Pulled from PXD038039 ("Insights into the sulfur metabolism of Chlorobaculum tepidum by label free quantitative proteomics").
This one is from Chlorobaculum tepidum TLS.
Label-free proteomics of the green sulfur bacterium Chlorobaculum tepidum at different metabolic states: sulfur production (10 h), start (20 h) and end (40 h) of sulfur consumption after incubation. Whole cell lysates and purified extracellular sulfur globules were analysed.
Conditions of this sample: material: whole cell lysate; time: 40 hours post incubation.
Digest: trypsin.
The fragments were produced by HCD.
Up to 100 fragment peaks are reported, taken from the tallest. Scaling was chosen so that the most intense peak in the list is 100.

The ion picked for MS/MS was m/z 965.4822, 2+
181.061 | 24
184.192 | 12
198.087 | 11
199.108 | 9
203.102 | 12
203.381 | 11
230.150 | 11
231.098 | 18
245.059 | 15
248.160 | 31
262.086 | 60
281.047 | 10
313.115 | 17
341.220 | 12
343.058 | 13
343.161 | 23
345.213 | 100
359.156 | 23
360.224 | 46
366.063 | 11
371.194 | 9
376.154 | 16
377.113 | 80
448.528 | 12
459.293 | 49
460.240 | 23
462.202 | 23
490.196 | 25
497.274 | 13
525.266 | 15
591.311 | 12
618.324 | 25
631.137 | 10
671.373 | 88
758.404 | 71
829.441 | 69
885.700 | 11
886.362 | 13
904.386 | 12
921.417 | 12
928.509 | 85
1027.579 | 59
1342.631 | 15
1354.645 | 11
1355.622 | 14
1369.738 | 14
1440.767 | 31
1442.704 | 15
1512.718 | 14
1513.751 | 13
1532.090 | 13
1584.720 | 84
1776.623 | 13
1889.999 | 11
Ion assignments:
y7 671.373
y10 928.509
b3 377.113
y8 758.404
y9 829.441
b2 262.086
y11 1027.579
y5 459.293
y4 360.224
y15 1440.767
b4 490.196
a4 462.202
int. DNL 343.161
b3-CH4SO 313.115
int. M[+15.9949]DI 376.154
b2-NH3 245.059
int. PDVGGV 525.266
y14 1369.738
b8-NH3 886.362
b2-CH4SO 198.087
Candidates, best first:
  NM[+15.9949]DIADNLVVASPDVGGVK (very high, 99%)
PTMs: oxidation on M2; Calculated mass: 1928.9513 Da; Precursor error: -0.8 ppm; Share of listed intensity explained: 56%; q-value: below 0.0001; Protein: Ribose-phosphate pyrophosphokinase (prs, Q8KCQ2); Taxon: Chlorobaculum tepidum; Residues the ladder does not order: N1-M2, D6-L8, P13-D14, G16-K19